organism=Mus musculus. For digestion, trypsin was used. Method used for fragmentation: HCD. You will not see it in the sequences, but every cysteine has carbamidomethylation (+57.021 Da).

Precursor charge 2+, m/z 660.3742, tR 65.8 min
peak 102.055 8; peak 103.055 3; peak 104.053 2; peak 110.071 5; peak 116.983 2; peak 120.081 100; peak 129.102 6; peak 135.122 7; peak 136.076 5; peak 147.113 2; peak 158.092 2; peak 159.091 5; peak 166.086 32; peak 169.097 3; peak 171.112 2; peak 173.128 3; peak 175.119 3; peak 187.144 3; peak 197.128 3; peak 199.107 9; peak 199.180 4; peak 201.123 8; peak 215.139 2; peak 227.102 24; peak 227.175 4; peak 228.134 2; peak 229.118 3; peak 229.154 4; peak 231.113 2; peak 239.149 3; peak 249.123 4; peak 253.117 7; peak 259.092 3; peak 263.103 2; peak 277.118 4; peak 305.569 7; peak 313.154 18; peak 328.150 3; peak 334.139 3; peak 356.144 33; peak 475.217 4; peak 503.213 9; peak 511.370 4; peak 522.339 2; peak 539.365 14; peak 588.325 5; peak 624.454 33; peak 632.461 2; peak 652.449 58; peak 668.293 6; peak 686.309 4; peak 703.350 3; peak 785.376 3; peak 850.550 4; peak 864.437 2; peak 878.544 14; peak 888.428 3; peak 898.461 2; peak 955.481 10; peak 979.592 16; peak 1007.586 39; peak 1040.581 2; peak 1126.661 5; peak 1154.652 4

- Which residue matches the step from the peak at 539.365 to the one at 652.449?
  It works out to 113.084, which fits leucine or isoleucine (L/I) (residue mass 113.084).

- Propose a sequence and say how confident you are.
  VRLGLIPEEFF (prob. 99%)

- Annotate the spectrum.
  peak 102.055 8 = imm. E; peak 103.055 3 = ?; peak 104.053 2 = ?; peak 110.071 5 = ?; peak 116.983 2 = ?; peak 120.081 100 = imm. F; peak 129.102 6 = ?; peak 135.122 7 = ?; peak 136.076 5 = ?; peak 147.113 2 = ?; peak 158.092 2 = ?; peak 159.091 5 = ?; peak 166.086 32 = y_1; peak 169.097 3 = ?; peak 171.112 2 = internal-LG; peak 173.128 3 = ?; peak 175.119 3 = ?; peak 187.144 3 = ?; peak 197.128 3 = ?; peak 199.107 9 = internal-PE-CO; peak 199.180 4 = internal-LI-CO; peak 201.123 8 = ?; peak 215.139 2 = ?; peak 227.102 24 = internal-PE; peak 227.175 4 = internal-LI; peak 228.134 2 = ?; peak 229.118 3 = ?; peak 229.154 4 = ?; peak 231.113 2 = ?; peak 239.149 3 = b_2-NH3; peak 249.123 4 = internal-EF-CO; peak 253.117 7 = ?; peak 259.092 3 = internal-EE; peak 263.103 2 = ?; peak 277.118 4 = internal-EF; peak 305.569 7 = ?; peak 313.154 18 = y_2; peak 328.150 3 = ?; peak 334.139 3 = ?; peak 356.144 33 = internal-PEE; peak 475.217 4 = ?; peak 503.213 9 = internal-PEEF; peak 511.370 4 = a_5; peak 522.339 2 = b_5-NH3; peak 539.365 14 = b_5; peak 588.325 5 = ?; peak 624.454 33 = a_6; peak 632.461 2 = ?; peak 652.449 58 = b_6; peak 668.293 6 = y_5; peak 686.309 4 = ?; peak 703.350 3 = ?; peak 785.376 3 = ?; peak 850.550 4 = a_8; peak 864.437 2 = ?; peak 878.544 14 = b_8; peak 888.428 3 = ?; peak 898.461 2 = ?; peak 955.481 10 = ?; peak 979.592 16 = a_9; peak 1007.586 39 = b_9; peak 1040.581 2 = ?; peak 1126.661 5 = a_10; peak 1154.652 4 = b_10

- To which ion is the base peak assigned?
  The peak at m/z 120.081 is imm. F: the immonium ion of phenylalanine.

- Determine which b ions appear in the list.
  b5, b6, b8, b9 and b10.

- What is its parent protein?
  ATP synthase peripheral stalk subunit b, mitochondrial (Atp5pb, Q9CQQ7), residues 54 to 64.